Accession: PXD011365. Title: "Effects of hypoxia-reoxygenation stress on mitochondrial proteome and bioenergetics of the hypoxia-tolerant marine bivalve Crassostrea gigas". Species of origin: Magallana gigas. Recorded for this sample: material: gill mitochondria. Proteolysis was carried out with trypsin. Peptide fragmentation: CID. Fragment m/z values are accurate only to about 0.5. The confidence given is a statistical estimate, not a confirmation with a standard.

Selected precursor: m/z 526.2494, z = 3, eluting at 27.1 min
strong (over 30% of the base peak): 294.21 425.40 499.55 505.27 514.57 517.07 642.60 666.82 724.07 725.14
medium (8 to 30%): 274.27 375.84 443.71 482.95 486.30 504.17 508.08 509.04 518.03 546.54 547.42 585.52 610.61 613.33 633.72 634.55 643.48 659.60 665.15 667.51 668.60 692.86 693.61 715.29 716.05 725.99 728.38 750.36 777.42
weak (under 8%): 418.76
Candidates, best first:
#1 KIEDLEVHGM[+15.9949]DM[+15.9949]K [very high]
Calculated monoisotopic mass: 1575.7273 Da | Precursor error: -0.6 ppm | Explained intensity: 41% | Backbone bonds with an ion: 7 of 12 | Stretches of unproven order: E3-D4, L5-E6, G9-D11, M12-K13
Assigned peaks:
294.21 → y2
375.84 → y6++
425.40 → y7++
482.95 → b8++
486.30 → b4
546.54 → y9++
613.33 → y5
642.60 → b11++
668.60 → y11++
716.05 → b12++ or y12-H2O++
725.14 → y12++
728.38 → b6
750.36 → y6